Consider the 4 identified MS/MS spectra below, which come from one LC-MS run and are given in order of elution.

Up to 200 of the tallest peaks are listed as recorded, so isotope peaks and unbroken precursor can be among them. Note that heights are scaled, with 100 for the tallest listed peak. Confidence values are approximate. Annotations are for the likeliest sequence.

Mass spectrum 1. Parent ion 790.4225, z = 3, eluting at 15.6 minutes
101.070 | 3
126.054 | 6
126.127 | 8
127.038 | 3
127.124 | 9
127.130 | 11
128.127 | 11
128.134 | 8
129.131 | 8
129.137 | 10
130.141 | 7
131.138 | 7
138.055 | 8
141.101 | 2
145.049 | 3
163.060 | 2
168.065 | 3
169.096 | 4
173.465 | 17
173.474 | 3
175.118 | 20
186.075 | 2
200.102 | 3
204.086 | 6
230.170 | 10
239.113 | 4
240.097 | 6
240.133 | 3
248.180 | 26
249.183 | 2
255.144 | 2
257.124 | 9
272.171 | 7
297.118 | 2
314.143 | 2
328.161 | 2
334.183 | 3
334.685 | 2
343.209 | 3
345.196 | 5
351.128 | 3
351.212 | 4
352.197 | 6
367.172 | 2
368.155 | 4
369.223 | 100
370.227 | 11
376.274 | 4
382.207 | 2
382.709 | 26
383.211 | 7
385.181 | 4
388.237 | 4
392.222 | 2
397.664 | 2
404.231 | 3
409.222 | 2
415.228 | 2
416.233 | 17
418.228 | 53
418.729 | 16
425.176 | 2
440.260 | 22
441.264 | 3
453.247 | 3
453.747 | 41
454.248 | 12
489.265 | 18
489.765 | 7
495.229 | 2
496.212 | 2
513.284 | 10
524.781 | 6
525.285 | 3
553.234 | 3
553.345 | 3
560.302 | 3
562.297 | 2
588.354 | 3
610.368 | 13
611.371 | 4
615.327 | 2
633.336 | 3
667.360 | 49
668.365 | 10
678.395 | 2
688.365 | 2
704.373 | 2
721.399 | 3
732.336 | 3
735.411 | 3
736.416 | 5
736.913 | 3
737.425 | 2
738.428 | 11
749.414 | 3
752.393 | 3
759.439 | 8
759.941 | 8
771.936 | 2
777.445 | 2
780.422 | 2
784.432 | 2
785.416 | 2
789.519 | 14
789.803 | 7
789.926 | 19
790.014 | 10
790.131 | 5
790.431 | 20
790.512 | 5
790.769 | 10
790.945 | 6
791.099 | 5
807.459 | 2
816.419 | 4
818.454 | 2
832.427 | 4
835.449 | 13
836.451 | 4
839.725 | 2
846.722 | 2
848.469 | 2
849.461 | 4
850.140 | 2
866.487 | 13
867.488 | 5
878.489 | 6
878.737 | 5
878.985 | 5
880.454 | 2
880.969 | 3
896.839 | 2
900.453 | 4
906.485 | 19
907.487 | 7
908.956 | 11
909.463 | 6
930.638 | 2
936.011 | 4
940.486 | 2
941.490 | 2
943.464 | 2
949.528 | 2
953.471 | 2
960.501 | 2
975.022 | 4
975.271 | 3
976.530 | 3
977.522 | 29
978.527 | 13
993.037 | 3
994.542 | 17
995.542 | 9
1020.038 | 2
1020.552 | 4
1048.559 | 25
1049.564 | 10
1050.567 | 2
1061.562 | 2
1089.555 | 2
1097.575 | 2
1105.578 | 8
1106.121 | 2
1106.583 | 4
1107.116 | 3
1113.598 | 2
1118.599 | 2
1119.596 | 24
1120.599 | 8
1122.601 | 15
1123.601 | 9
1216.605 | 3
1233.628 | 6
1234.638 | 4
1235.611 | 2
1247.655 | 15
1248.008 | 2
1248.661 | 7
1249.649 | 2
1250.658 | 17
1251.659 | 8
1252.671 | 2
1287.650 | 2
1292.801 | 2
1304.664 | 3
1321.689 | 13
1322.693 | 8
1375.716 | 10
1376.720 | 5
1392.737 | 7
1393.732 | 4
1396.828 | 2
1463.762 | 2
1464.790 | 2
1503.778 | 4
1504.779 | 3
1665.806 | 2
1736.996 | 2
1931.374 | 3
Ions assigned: y(1) 175.118, y(2) 272.171, y(3) 369.223, y(4) 440.260, y(5) 553.345, y(6) 610.368, y(7) 738.428, y(8) 866.487, y(9) 994.542, y(10) 1122.601, y(11) 1250.658, y(12) 1321.689, y(13) 1392.737, y(14) 1463.762, y(18)^2 880.454, b(1) 345.196, b(2) 416.233, b(3) 513.284, b(5) 667.360, b(7) 835.449, b(8) 906.485, b(9) 977.522, b(10) 1048.559, b(11) 1119.596, b(12) 1247.655, b(13) 1375.716, b(14) 1503.778, y(2)-17 255.144, y(3)-18 351.212, y(3)-17 352.197, y(7)-17 721.399, y(8)-17 849.461, y(9)-17^2 489.265, y(10)-17 1105.578, y(11)-17 1233.628, y(12)-17 1304.664, a(2) 388.237, a(7) 807.459, a(8) 878.489, a(9) 949.528, int(AP-28) 141.101, int(AP) 169.096, int(AQ) 200.102, int(PAA) 240.133, int(QQ) 257.124, int(QQG) 314.143, int(AQQ) 328.161, int(PAAAA) 382.207, int(QQQ) 385.181, int(PAAAAA) 453.247, imm Q 101.070, intact tag 230.170, tag reporter 126.127, tag reporter 127.124, tag reporter 127.130, tag reporter 128.127, tag reporter 128.134, tag reporter 129.131, tag reporter 129.137, tag reporter 130.141, tag reporter 131.138, y(3) 13C 370.227, y(4) 13C 441.264, y(9)-17^2 13C 489.765, y(6) 13C 611.371, b(5) 13C 668.365, b(7) 13C 836.451, y(8) 13C 867.488, b(8) 13C 907.487, b(9) 13C 978.527, y(9) 13C 995.542, b(10) 13C 1049.564, b(10) 13C2 1050.567, y(10)-17 13C 1106.583, b(11) 13C 1120.599, y(10) 13C 1123.601, y(11)-17 13C 1234.638, b(12) 13C 1248.661, y(11) 13C 1251.659, y(11) 13C2 1252.671, y(12) 13C 1322.693, b(13) 13C 1376.720, y(13) 13C 1393.732, b(14) 13C 1504.779
Plausible peptides:
- (+229.16)-DAPPGPAAAAAQQQQQGLAPPR - 99%
Modified residues: a TMT 6/10/11-plex tag on the N-terminus
Mass error: +0.3 ppm
Intensity explained: 58%
Organism: Chaetomium thermophilum
Order not shown by the fragments: P6-A7

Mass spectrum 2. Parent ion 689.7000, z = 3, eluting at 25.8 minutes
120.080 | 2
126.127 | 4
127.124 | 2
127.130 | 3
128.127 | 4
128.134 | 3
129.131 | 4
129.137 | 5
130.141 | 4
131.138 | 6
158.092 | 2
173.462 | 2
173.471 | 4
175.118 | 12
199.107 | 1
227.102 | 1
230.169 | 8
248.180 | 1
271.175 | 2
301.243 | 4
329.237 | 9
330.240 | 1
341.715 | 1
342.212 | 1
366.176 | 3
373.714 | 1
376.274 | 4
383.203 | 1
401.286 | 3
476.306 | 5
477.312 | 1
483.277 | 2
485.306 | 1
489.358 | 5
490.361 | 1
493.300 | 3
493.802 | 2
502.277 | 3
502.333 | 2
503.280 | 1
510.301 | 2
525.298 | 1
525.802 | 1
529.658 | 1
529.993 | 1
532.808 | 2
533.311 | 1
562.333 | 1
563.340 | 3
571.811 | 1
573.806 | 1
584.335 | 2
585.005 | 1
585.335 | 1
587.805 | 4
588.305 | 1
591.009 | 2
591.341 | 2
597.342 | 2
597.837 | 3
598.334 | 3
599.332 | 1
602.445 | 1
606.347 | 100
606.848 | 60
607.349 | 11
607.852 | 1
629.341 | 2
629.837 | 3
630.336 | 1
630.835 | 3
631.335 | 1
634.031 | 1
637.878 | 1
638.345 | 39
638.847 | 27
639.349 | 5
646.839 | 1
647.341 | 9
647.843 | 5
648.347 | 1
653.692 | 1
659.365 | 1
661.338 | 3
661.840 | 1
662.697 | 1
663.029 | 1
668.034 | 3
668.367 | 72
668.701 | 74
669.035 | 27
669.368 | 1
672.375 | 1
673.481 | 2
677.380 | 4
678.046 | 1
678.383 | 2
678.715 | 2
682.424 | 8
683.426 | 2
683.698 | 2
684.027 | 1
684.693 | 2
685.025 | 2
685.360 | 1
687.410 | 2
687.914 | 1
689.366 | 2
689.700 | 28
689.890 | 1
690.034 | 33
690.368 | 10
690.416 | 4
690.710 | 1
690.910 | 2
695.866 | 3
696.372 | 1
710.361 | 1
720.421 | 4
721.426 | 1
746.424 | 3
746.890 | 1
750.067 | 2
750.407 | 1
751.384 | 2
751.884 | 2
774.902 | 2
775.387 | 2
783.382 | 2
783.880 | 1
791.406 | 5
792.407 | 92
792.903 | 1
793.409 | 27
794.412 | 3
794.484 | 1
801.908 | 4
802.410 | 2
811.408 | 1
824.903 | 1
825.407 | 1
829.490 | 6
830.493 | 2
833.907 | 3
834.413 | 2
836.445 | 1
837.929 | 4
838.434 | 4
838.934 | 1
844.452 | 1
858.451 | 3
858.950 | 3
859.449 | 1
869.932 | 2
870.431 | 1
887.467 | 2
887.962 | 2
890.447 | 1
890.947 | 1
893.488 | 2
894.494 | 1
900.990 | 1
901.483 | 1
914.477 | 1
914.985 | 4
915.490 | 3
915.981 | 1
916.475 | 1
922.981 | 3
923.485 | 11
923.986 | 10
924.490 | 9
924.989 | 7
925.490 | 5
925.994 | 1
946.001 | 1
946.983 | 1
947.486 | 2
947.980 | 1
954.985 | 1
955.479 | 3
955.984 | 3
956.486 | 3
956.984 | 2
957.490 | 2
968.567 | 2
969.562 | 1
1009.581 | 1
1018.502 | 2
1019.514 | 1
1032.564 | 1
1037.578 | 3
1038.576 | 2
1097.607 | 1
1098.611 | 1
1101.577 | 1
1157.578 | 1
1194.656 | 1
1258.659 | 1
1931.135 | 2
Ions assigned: y(1) 175.118, y(3) 401.286, y(4) 502.333, y(6) 746.424, y(6)^2 373.714, y(7) 893.488, y(8)^2 525.298, y(10)^2 638.345, y(11)^2 695.866, y(14)^2 869.932, b(1) 329.237, b(2) 476.306, b(3) 563.340, b(4) 677.380, b(5) 792.407, b(7) 1018.502, b(8)^2 587.805, b(9)^2 661.338, b(11)^2 783.382, b(12)^2 833.907, b(13)^2 890.447, b(14)^2 946.983, y(1)-17 158.092, y(2)-17 271.175, y(4)-17 485.306, y(6)-64 682.424, y(6)-64^2 341.715, y(7)-64 829.490, y(8)-17 1032.564, y(8)-64^2 493.300, y(10)-17 1258.659, y(10)-64^2 606.347, y(10)-18^2 629.341, y(10)-17^2 629.837, y(14)-64^2 837.929, b(4)-18 659.365, b(5)-17 775.387, b(8)-17 1157.578, b(12)-18^2 824.903, a(1) 301.243, parent-64^3 668.367, parent-18^3 683.698, parent^3 689.700, int(PER) 383.203, imm F 120.080, intact tag 230.169, tag reporter 126.127, tag reporter 127.124, tag reporter 127.130, tag reporter 128.127, tag reporter 128.134, tag reporter 129.131, tag reporter 129.137, tag reporter 130.141, tag reporter 131.138, b(1) 13C 330.240, b(2) 13C 477.312, y(8)-64^2 13C 493.802, y(8)^2 13C 525.802, b(8)^2 13C 588.305, y(10)-64^2 13C 606.848, y(10)-64^2 13C2 607.349, y(10)-64^2 13C3 607.852, y(10)-17^2 13C 630.336, y(10)^2 13C 638.847, y(10)^2 13C2 639.349, b(9)^2 13C 661.840, parent-64^3 13C 668.701, parent-64^3 13C2 669.035, parent-64^3 13C3 669.368, b(4) 13C 678.383, y(6)-64 13C 683.426, parent-18^3 13C 684.027, parent^3 13C 690.034, parent^3 13C2 690.368, y(11)^2 13C 696.372, b(11)^2 13C 783.880, b(5) 13C 793.409, b(5) 13C2 794.412, b(12)-18^2 13C 825.407, y(7)-64 13C 830.493, b(12)^2 13C 834.413, y(14)-64^2 13C 838.434, y(14)-64^2 13C2 838.934, y(14)^2 13C 870.431, b(13)^2 13C 890.947, y(7) 13C 894.494, b(14)^2 13C 947.486, b(14)^2 13C2 947.980, b(7) 13C 1019.514
Plausible peptides:
- (+229.16)-VFSNDPERFPM(+15.99)TLLR - 99%
Modified residues: a TMT 6/10/11-plex tag on the N-terminus and oxidation on M11
Mass error: -1.9 ppm
Intensity explained: 77%
Organism: Chaetomium thermophilum
Order not shown by the fragments: P6-E7, P10-M11

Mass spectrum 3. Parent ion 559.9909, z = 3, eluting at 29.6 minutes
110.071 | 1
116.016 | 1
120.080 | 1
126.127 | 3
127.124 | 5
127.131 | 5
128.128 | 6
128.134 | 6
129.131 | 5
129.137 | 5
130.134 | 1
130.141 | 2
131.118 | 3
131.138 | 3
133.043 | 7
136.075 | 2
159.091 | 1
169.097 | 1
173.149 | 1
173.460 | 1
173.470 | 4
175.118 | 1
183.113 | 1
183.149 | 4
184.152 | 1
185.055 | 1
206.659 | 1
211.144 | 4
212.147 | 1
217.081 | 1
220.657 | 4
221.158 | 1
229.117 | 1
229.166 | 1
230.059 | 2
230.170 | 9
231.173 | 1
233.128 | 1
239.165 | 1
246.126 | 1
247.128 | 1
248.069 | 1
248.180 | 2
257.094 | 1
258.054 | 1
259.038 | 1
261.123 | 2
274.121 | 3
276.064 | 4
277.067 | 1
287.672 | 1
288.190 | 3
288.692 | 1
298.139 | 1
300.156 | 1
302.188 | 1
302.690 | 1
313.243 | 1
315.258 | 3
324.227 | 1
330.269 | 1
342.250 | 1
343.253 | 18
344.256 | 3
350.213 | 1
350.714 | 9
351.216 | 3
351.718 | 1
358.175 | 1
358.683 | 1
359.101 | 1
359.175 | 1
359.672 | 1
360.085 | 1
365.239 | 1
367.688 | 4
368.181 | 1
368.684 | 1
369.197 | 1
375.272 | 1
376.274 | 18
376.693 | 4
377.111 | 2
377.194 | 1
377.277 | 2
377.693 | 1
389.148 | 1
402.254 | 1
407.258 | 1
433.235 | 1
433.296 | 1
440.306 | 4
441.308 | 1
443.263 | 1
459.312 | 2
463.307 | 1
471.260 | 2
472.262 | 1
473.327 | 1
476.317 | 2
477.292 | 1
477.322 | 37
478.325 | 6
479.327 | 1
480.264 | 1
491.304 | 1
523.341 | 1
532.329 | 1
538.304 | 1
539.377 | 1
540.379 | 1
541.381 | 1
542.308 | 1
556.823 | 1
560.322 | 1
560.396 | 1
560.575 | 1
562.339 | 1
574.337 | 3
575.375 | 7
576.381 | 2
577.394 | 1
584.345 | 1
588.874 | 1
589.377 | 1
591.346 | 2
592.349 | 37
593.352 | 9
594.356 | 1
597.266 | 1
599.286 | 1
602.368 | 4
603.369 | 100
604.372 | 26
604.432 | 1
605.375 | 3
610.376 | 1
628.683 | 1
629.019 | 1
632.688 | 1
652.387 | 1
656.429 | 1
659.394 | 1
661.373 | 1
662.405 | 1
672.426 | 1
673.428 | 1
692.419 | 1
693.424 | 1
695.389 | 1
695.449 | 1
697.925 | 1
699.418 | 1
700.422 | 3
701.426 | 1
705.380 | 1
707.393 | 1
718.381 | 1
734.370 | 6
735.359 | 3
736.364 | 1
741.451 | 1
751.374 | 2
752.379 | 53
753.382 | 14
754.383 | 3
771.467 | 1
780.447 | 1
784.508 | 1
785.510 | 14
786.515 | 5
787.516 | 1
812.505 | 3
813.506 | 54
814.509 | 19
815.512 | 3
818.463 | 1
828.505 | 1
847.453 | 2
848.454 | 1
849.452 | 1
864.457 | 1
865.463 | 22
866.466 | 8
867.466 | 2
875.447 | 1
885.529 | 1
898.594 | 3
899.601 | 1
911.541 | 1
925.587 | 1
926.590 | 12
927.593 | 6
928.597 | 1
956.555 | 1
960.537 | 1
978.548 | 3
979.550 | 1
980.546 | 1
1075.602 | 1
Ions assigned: y(1) 376.274, y(2) 477.322, y(2)^2 239.165, y(3) 592.349, y(4) 752.379, y(4)^2 376.693, y(5) 865.463, y(5)^2 433.235, y(6) 978.548, y(7) 1075.602, y(7)^2 538.304, b(1) 343.253, b(2) 440.306, b(3) 603.369, b(4) 700.422, b(5) 813.506, b(6) 926.590, y(2)-18 459.312, y(3)-18 574.337, y(3)-18^2 287.672, y(4)-18 734.370, y(4)-17 735.359, y(4)-18^2 367.688, y(4)-17^2 368.181, y(5)-18 847.453, y(6)-18 960.537, a(1) 315.258, a(3) 575.375, a(4) 672.426, a(5) 785.510, a(6) 898.594, int(PL-28) 183.149, int(PL) 211.144, int(DT) 217.081, int(PY-28) 233.128, int(LC(+57.02)-28) 246.126, int(C(+57.02)D-28) 248.069, int(PY) 261.123, int(LC(+57.02)) 274.121, int(C(+57.02)D) 276.064, int(PLL) 324.227, int(PYP) 358.175, int(C(+57.02)DT-18) 359.101, int(C(+57.02)DT) 377.111, int(LC(+57.02)D) 389.148, int(PYPL) 471.260, int(PYPLL) 584.345, int(PLLC(+57.02)D) 599.286, imm C(cam) 133.043, imm Y 136.075, intact tag 230.170, tag reporter 126.127, tag reporter 127.124, tag reporter 127.131, tag reporter 128.128, tag reporter 128.134, tag reporter 129.131, tag reporter 129.137, tag reporter 130.134, tag reporter 130.141, tag reporter 131.138, int(PL-28) 13C 184.152, int(PL) 13C 212.147, intact tag 13C 231.173, int(C(+57.02)D) 13C 277.067, b(1) 13C 344.256, y(4)-17^2 13C 368.684, y(4)^2 13C 377.194, y(4)^2 13C2 377.693, b(2) 13C 441.308, int(PYPL) 13C 472.262, y(2) 13C 478.325, y(2) 13C2 479.327, a(3) 13C 576.381, y(3) 13C 593.352, y(3) 13C2 594.356, b(3) 13C 604.372, b(3) 13C2 605.375, a(4) 13C 673.428, b(4) 13C 701.426, y(4)-17 13C 736.364, y(4) 13C 753.382, y(4) 13C2 754.383, a(5) 13C 786.515, a(5) 13C2 787.516, b(5) 13C 814.509, b(5) 13C2 815.512, y(5)-18 13C 848.454, y(5)-18 13C2 849.452, y(5) 13C 866.466, y(5) 13C2 867.466, a(6) 13C 899.601, b(6) 13C 927.593, b(6) 13C2 928.597, y(6) 13C 979.550, y(6) 13C2 980.546
Plausible peptides:
- (+229.16)-LPYPLLC(+57.02)DTK(+229.16) - 99%
Modified residues: a TMT 6/10/11-plex tag on the N-terminus, carbamidomethylation on C7 and a TMT 6/10/11-plex tag on K10
Mass error: -4.1 ppm
Intensity explained: 87%
Organism: Chaetomium thermophilum
Order not shown by the fragments: none

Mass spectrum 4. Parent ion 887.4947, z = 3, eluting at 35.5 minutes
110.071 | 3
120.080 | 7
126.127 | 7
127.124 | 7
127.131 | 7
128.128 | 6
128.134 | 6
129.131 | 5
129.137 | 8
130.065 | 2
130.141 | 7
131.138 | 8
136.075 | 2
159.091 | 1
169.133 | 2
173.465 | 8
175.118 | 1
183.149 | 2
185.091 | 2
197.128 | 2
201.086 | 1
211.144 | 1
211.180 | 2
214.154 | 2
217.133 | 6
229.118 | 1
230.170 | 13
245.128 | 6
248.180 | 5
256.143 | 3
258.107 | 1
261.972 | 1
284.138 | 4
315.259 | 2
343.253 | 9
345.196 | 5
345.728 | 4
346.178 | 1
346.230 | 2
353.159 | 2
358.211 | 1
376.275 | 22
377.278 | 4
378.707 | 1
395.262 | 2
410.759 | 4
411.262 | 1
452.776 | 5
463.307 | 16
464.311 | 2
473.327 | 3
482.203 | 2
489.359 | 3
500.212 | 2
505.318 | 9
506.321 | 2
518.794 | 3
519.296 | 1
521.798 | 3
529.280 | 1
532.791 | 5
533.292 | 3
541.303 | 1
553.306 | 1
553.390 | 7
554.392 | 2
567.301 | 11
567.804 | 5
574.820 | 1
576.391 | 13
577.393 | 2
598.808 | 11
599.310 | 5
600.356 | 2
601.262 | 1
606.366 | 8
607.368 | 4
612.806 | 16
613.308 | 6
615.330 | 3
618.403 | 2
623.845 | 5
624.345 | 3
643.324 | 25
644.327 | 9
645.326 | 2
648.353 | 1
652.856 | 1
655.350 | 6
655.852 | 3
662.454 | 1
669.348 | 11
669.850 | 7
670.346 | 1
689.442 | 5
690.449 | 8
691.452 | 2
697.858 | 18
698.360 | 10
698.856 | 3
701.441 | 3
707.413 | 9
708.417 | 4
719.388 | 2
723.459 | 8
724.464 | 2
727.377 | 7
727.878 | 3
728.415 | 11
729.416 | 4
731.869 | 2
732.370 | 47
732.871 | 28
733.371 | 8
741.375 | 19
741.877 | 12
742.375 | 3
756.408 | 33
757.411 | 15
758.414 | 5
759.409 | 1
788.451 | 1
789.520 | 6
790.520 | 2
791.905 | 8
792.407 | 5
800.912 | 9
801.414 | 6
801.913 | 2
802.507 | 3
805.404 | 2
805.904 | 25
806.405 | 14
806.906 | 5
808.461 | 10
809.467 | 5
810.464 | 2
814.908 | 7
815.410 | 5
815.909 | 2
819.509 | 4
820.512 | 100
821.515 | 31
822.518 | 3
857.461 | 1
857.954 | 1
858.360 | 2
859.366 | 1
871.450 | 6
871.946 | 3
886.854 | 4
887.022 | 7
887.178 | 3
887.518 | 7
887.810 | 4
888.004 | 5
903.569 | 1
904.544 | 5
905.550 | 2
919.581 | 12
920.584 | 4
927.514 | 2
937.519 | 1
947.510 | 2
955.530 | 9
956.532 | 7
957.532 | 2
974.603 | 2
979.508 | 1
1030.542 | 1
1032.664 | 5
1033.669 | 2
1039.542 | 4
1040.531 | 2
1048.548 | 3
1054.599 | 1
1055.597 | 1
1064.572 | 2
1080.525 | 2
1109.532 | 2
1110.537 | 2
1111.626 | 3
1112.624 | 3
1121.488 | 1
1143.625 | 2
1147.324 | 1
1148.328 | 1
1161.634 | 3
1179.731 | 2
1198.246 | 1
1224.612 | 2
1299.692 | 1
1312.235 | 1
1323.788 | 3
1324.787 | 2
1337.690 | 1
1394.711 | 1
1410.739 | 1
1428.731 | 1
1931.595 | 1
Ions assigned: y(1) 376.275, y(2) 463.307, y(3) 576.391, y(4) 723.459, y(5) 820.512, y(5)^2 410.759, y(6) 919.581, y(7) 1032.664, y(8) 1179.731, y(10) 1323.788, b(1) 343.253, b(3) 553.390, b(4) 690.449, b(4)^2 345.728, b(5) 789.520, b(5)^2 395.262, b(6) 904.544, b(6)^2 452.776, b(7) 1064.572, b(7)^2 532.791, b(8) 1224.612, b(8)^2 612.806, b(9) 1337.690, b(9)^2 669.348, b(10) 1394.711, b(10)^2 697.858, b(11)^2 741.375, b(12)^2 814.908, b(13)^2 871.450, y(5)-18 802.507, b(11)-18^2 732.370, b(12)-18^2 805.904, a(1) 315.259, a(4) 662.454, int(VP-28) 169.133, int(PL-28) 183.149, int(VP) 197.128, int(PL) 211.144, int(PF-28) 217.133, int(PF) 245.128, int(PFL) 358.211, imm H 110.071, imm F 120.080, intact tag 230.170, tag reporter 126.127, tag reporter 127.124, tag reporter 127.131, tag reporter 128.128, tag reporter 128.134, tag reporter 129.131, tag reporter 129.137, tag reporter 130.141, tag reporter 131.138, b(4)^2 13C 346.230, y(1) 13C 377.278, y(5)^2 13C 411.262, y(2) 13C 464.311, b(7)^2 13C 533.292, b(3) 13C 554.392, y(3) 13C 577.393, b(8)^2 13C 613.308, b(9)^2 13C 669.850, b(4) 13C 691.452, b(10)^2 13C 698.360, b(10)^2 13C2 698.856, y(4) 13C 724.464, b(11)-18^2 13C 732.871, b(11)-18^2 13C2 733.371, b(11)^2 13C 741.877, b(11)^2 13C2 742.375, b(5) 13C 790.520, b(12)-18^2 13C 806.405, b(12)-18^2 13C2 806.906, b(12)^2 13C 815.410, b(12)^2 13C2 815.909, y(5) 13C 821.515, y(5) 13C2 822.518, b(13)^2 13C 871.946, b(6) 13C 905.550, y(6) 13C 920.584, y(7) 13C 1033.669, y(10) 13C 1324.787
Plausible peptides:
- (+229.16)-IPLHVDC(+57.02)C(+57.02)LGSFLVPFLSK(+229.16) - 99%
Modified residues: a TMT 6/10/11-plex tag on the N-terminus, carbamidomethylation on C7, carbamidomethylation on C8 and a TMT 6/10/11-plex tag on K19
Mass error: -0.5 ppm
Intensity explained: 60%
Organism: Chaetomium thermophilum
Order not shown by the fragments: P2-L3

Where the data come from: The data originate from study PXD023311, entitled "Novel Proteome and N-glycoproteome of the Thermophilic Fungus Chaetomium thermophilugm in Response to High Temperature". Species: Thermochaetoides thermophila. Recorded for this sample: strain: CGMCC 3.17990; material: mycelium; medium: CCM medium; time: 3 days growth; temperature: 30, 50 and 55 °C mixed in one TMT set; fraction: 18. Digestion was done with trypsin. Instrument and fragmentation method: Q Exactive Plus, HCD.